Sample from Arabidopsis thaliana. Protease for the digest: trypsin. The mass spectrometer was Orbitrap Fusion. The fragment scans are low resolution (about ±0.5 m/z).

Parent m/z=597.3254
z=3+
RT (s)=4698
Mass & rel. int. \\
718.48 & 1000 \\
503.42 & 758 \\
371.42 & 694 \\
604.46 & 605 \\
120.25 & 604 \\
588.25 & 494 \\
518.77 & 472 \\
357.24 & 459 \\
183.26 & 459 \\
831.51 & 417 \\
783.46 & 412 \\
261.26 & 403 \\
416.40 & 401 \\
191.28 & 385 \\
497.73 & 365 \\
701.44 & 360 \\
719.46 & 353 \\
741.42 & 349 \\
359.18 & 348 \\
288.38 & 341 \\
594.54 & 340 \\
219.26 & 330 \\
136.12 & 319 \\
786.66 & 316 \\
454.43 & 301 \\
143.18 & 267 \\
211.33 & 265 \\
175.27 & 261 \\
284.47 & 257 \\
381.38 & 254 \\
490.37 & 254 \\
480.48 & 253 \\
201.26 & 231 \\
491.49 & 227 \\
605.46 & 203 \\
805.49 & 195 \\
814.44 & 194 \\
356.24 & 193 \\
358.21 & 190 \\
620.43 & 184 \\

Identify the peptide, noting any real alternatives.
FAPIGLVNM(ox)LNTSGAIR
Estimated probability: 0.99
Close rivals: n/a

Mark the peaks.
m/z 175.27: y1
m/z 288.38: y2
m/z 416.40: y4
m/z 503.42: y5
m/z 604.46: y6
m/z 718.48: y7
m/z 831.51: y8
m/z 786.66: y15(2+)
m/z 219.26: b2
m/z 480.48: b9(2+)
m/z 201.26: b2-18
m/z 191.28: a2
m/z 120.25: imm. F
m/z 605.46: y6+i
m/z 719.46: y7+i

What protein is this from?
Probable galactinol--sucrose galactosyltransferase 5 (RFS5, Q9FND9), residues 702 to 718; the same sequence is also encoded elsewhere (other genes: 3).

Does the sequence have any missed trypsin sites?
None were missed.

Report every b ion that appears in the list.
b2 and b9.

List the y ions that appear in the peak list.
y1, y2, y4, y5, y6, y7, y8 and y15.